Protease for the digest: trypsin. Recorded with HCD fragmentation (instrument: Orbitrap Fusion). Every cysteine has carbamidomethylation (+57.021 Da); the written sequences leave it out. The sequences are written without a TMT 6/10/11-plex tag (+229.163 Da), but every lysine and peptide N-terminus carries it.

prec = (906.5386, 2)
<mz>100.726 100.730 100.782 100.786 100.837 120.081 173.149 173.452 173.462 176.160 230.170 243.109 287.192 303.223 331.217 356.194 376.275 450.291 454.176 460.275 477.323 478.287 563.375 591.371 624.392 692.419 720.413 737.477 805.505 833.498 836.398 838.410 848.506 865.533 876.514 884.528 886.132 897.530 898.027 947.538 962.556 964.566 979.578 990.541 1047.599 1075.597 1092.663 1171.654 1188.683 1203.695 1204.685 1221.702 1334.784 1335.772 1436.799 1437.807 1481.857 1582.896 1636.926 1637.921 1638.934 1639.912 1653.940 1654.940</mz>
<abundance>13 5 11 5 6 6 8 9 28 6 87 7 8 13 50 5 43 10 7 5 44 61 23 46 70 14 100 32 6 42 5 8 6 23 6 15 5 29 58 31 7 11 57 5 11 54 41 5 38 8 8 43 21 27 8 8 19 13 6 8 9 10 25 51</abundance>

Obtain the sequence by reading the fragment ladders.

The neutral mass of the precursor (m/z 906.5386, 2+) is 1811.063 Da.

From a start of water plus a proton (19.018), the y ions read from the C-terminal end:
y1 376.275: +357.257 = K(+229.16)
y2 477.323: +101.048 = T
y3 624.392: +147.069 = F
y4 737.477: +113.085 = L/I
y5 865.533: +128.056 = Q
y6 979.578: +114.045 = N
y7 1092.663: +113.085 = L/I
y8 1221.702: +129.039 = E
y9 1334.784: +113.082 = L/I
y10 1481.857: +147.073 = F
Spacing between the final y ion and MH+: 330.21 = T with the terminal +229.16

b series | from N-terminus | start H+ (1.007):
b1 331.217: +330.210 = T with the terminal +229.16
b2 478.287: +147.070 = F
b3 591.371: +113.084 = L/I
b4 720.413: +129.042 = E
b5 833.498: +113.085 = L/I
b6 947.538: +114.040 = N
b7 1075.597: +128.059 = Q
b8 1188.683: +113.086 = L/I
b10 1436.799: +248.116 = a gap that could be F + T
The last b ion falls 357.26 short of MH+ minus water, which corresponds to K(+229.16)

Result: TFIEINQIFTK, 1811.060 Da (calculated). The steps do not tell L from I, so the letters chosen there are not shown by the ladders.

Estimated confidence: very strong, 99%
Labelled peaks: 720.413: b4 | 230.170: intact tag | 624.392: y3 | 478.287: b2 | 898.027: precursor-NH3^2 | 979.578: y6 | 1075.597: b7 | 331.217: b1 | 591.371: b3 | 477.323: y2 | 376.275: y1 | 1221.702: y8 | 833.498: b5 | 1092.663: y7 | 1188.683: b8 | 737.477: y4 | 947.538: b6 | 897.530: precursor-H2O^2 | 563.375: a3 | 865.533: y5 | 1334.784: y9 | 1481.857: y10 | 692.419: a4 | 303.223: a1 | 1047.599: a7 | 450.291: a2 | 1437.807: b10+i | 1436.799: b10 | 1204.685: y8-NH3 | 1203.695: y8-H2O | 962.556: y6-NH3 | 243.109: int(NQ) | 848.506: y5-NH3 | 120.081: imm. F | 805.505: a5 | 1171.654: b8-NH3 | 460.275: b2-H2O | 356.194: int(INQ)